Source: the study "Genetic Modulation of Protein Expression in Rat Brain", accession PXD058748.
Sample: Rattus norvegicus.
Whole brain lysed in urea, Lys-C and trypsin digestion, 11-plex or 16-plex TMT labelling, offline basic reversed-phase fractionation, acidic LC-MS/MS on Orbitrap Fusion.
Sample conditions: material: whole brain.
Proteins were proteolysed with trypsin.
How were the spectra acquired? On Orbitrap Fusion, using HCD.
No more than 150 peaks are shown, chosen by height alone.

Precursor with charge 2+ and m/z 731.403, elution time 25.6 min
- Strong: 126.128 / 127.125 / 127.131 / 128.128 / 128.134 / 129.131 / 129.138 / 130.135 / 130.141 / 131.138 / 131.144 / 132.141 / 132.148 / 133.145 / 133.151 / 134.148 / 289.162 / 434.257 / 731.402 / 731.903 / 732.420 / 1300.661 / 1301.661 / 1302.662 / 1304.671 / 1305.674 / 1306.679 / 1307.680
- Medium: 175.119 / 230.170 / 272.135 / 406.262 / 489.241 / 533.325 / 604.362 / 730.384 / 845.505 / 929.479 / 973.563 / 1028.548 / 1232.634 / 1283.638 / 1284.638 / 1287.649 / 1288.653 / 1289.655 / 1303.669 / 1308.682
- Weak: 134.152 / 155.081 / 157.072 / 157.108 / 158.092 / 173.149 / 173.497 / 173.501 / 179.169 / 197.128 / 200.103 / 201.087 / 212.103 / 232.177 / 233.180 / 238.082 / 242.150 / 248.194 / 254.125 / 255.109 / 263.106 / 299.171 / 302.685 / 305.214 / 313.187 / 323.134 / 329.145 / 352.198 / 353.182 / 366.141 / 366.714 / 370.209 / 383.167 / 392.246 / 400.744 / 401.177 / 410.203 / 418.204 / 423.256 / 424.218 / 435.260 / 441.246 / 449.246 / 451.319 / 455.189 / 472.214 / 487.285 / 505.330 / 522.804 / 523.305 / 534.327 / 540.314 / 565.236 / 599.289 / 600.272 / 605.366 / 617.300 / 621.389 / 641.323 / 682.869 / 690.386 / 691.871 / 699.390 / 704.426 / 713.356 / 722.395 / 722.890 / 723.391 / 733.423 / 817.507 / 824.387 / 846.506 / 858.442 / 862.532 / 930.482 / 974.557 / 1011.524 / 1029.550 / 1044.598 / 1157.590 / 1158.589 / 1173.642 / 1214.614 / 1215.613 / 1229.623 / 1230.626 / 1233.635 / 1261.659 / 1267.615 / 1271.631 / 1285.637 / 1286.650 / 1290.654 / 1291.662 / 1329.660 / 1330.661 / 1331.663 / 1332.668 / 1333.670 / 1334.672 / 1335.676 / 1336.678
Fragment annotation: y1 +R at 175.119, y2 +N at 289.162, y3 +E at 418.204, y4 +A at 489.241, y5 +Q at 617.300, y7 +QL at 858.442, y8 +A at 929.479, y9 +V at 1028.548, b1 +[TMTpro]-E at 434.257, b2 +V at 533.325, b3 +A at 604.362, b5 +QL at 845.505, b6 +Q at 973.563, b7 +A at 1044.598, b8 +E at 1173.642, y1-H2O at 157.108, y1-NH3 at 158.092, y2-NH3 at 272.135, y3-NH3 at 401.177, y4-NH3 at 472.214, y5-H2O at 599.289, y5-NH3 at 600.272, y6-NH3 at 713.356, y9-NH3 at 1011.524, a1 at 406.262, a2 at 505.330, a5 at 817.507, precursor-H2O²⁺ at 722.395, precursor-NH3²⁺ at 722.890, precursor²⁺ at 731.402, internal VAQ at 299.171, internal AQL at 313.187, internal QAE at 329.145, internal QLQ at 370.209, internal AQLQ at 441.246, cleaved tag at 305.214, reporter ion at 126.128, reporter ion at 127.125, reporter ion at 127.131, reporter ion at 128.128, reporter ion at 128.134, reporter ion at 129.131, reporter ion at 129.138, reporter ion at 130.135, reporter ion at 130.141, reporter ion at 131.138, reporter ion at 131.144, reporter ion at 132.141, reporter ion at 132.148, reporter ion at 133.145, reporter ion at 133.151, reporter ion at 134.148, reporter ion at 134.152, b1 iso1 at 435.260, b2 iso1 at 534.327, b3 iso1 at 605.366, precursor-NH3²⁺ iso1 at 723.391, precursor²⁺ iso1 at 731.903, b5 iso1 at 846.506, y8 iso1 at 930.482, y9 iso1 at 1029.550
Matches:
1. [TMTpro]-EVAQLQAENR | 0.99
Modified residues: a TMTpro tag on the N-terminus; Chemical formula: C55[13C]7H105N17[15N]2O21; Calculated monoisotopic mass: 1460.7908 Da; Matched intensity: 65%; From protein: threonine--tRNA ligase (Tars3, A0A8I6AAW1); Residues: 53-62; Species: Rattus norvegicus; Order taken from the database: Q4-L5